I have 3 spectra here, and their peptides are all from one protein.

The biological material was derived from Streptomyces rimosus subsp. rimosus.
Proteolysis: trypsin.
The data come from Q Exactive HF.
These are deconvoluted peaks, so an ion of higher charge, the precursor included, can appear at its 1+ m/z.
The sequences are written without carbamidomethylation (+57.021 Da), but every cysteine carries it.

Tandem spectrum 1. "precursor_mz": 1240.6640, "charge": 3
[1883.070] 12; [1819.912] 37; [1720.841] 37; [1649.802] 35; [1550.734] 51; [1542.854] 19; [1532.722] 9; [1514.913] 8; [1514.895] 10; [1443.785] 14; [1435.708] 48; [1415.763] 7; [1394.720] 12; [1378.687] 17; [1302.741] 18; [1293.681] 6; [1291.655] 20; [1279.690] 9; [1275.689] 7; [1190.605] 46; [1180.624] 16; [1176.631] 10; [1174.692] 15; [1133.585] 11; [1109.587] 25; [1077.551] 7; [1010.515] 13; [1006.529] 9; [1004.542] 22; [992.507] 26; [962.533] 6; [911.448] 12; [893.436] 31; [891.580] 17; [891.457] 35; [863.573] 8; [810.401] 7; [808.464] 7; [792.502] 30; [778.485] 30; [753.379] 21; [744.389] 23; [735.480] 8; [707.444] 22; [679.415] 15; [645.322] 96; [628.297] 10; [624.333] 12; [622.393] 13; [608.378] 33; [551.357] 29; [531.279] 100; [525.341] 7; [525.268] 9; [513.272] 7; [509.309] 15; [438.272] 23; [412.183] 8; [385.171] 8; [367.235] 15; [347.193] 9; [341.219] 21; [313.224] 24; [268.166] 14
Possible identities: {"ALGVPAVVALPGAGELVEGTVVAVDGSTGEIFVNPSAEK": "secure, 99%"}
Fragment annotation: 268.166 is int VPA, 313.224 is a4, 341.219 is b4, 347.193 is y3, 367.235 is int LGVP, 385.171 is int PSAE, 412.183 is int PGAGE, 438.272 is b5, 509.309 is b6, 513.272 is y5-H2O, 525.268 is int PGAGEL, 531.279 is y5, 551.357 is int PAVVAL, 608.378 is b7, 628.297 is y6-NH3, 645.322 is y6, 707.444 is b8, 744.389 is y7, 778.485 is b9, 891.457 is y8, 1004.542 is y9, 1010.515 is y20²⁺, 1133.585 is y10, 1190.605 is y11, 1291.655 is y12, 1302.741 is b15, 1378.687 is y13, 1435.708 is y14, 1514.895 is b17, 1532.722 is y15-H2O, 1550.734 is y15, 1649.802 is y16, 1720.841 is y17, 1819.912 is y18, 1883.070 is b21-H2O

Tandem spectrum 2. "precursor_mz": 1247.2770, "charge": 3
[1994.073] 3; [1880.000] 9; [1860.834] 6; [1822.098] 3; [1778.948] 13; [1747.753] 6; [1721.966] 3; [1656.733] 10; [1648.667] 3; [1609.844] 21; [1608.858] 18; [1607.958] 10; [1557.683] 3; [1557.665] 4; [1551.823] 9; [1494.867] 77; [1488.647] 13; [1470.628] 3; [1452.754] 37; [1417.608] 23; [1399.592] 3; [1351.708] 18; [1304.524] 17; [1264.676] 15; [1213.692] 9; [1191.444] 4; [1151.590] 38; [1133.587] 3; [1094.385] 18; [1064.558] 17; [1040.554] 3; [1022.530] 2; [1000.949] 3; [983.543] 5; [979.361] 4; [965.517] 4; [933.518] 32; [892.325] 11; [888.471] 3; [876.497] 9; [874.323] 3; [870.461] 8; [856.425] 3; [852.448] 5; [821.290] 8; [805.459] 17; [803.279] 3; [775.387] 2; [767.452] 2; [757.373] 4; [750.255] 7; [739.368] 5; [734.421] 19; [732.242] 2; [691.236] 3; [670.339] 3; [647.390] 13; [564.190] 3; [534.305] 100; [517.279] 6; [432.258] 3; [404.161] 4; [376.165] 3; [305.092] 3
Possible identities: {"SCGVCGEAASDPLLACVLTGLGVTSLSMGAASIPYVR": "secure, 99%"}
Fragment annotation: 305.092 is b3, 376.165 is a4, 404.161 is b4, 517.279 is y4-NH3, 534.305 is y4, 564.190 is b5, 647.390 is y5, 732.242 is b7-H2O, 734.421 is y6, 750.255 is b7, 803.279 is b8-H2O, 805.459 is y7, 821.290 is b8, 874.323 is b9-H2O, 876.497 is y8, 892.325 is b9, 933.518 is y9, 979.361 is b10, 1064.558 is y10, 1094.385 is b11, 1133.587 is y11-H2O, 1151.590 is y11, 1191.444 is b12, 1264.676 is y12, 1304.524 is b13, 1351.708 is y13, 1399.592 is b14-H2O, 1417.608 is b14, 1452.754 is y14, 1470.628 is b15-H2O, 1488.647 is b15, 1551.823 is y15, 1608.858 is y16, 1648.667 is b16, 1747.753 is b17, 1778.948 is y18, 1860.834 is b18, 1880.000 is y19

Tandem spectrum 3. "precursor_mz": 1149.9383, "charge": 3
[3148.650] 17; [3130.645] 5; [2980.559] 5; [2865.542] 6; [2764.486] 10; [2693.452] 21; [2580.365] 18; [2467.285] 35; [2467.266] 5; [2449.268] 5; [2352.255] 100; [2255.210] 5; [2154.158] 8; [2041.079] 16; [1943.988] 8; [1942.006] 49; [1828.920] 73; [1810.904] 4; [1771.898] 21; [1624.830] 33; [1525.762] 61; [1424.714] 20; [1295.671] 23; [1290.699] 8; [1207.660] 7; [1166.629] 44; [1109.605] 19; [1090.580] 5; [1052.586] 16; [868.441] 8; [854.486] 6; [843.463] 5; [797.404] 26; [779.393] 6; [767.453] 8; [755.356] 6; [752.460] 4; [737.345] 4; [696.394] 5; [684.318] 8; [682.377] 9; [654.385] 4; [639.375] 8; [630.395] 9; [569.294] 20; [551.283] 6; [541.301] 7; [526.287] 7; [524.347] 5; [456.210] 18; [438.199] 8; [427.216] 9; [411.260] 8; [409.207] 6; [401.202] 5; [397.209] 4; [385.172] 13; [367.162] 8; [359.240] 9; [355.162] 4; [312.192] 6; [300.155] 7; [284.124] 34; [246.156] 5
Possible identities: {"DLAPADTALLDPTLVLGFVTEEGGPTSHSAILAR": "probable, 90%", "LDAPADTALLDPTLVLGFVTEEGGPTSHSAILAR": "outside chance, 5%"}
Fragment annotation under the best match: 246.156 is y2, 284.124 is int PAD, 300.155 is b3, 312.192 is int PTL, 355.162 is int APAD, 359.240 is y3, 385.172 is int PADT, 397.209 is b4, 401.202 is int DTAL, 411.260 is int PTLV, 427.216 is int LDPT, 456.210 is int PADTA, 524.347 is int PTLVL, 569.294 is int PADTAL, 630.395 is y6, 684.318 is b7, 737.345 is b8-H2O, 755.356 is b8, 767.453 is y7, 854.486 is y8, 868.441 is b9, 1052.586 is y10, 1109.605 is y11, 1166.629 is y12, 1290.699 is y25²⁺, 1295.671 is y13, 1424.714 is y14, 1525.762 is y15, 1624.830 is y16, 1771.898 is y17, 1810.904 is y18-H2O, 1828.920 is y18, 1942.006 is y19, 2041.079 is y20, 2154.158 is y21, 2255.210 is y22, 2352.255 is y23, 2449.268 is y24-H2O, 2467.285 is y24, 2580.365 is y25, 2693.452 is y26, 2764.486 is y27, 2865.542 is y28, 2980.559 is y29, 3130.645 is y31-H2O, 3148.650 is y31

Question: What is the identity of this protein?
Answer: Phosphoenolpyruvate-protein phosphotransferase (ptsI, A0ABY3ZB37).

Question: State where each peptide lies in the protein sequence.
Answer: DLAPADTALLDPTLVLGFVTEEGGPTSHSAILAR (159-192), ALGVPAVVALPGAGELVEGTVVAVDGSTGEIFVNPSAEK (193-231), SCGVCGEAASDPLLACVLTGLGVTSLSMGAASIPYVR (482-518).

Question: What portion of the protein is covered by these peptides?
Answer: Sequence coverage is 20% (110 of 556 residues).